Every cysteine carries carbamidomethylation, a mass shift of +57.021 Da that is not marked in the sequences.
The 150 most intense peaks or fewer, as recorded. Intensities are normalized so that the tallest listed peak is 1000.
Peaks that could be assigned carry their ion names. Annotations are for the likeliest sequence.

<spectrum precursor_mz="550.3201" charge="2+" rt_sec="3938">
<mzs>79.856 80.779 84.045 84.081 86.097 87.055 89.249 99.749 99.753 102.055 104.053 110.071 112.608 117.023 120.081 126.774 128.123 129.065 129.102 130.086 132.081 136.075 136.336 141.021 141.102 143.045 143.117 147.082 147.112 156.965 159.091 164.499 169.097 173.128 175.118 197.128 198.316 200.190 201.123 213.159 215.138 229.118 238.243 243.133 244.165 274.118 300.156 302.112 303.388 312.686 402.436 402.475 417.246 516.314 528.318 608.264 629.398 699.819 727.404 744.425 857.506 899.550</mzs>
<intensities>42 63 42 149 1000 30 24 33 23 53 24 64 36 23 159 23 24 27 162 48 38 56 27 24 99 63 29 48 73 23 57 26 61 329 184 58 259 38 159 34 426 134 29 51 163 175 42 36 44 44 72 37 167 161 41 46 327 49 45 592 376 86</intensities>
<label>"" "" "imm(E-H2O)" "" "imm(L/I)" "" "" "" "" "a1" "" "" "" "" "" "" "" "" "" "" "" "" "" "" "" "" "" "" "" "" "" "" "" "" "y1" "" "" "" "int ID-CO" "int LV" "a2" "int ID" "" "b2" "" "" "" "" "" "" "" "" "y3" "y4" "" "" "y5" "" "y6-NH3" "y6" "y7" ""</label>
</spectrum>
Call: EIIDLVLER (very high, 99%)
Calculated mass: 1098.6285 Da; Mass error: -2.6 ppm; Matched intensity: 55%; Bond coverage: 6 of 8; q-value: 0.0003; Protein: Tubulin alpha chain (Q26444); Residues: 113-121; Taxon: Schistosoma mansoni; Measured neutral mass: 1098.626 Da

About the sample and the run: Taxonomy: Schistosoma mansoni. Recorded for this sample: material: esophageal fragment of adult worm; time: adult, 45 days after mouse infection. Digestion enzyme: trypsin. Instrument = Q Exactive HF.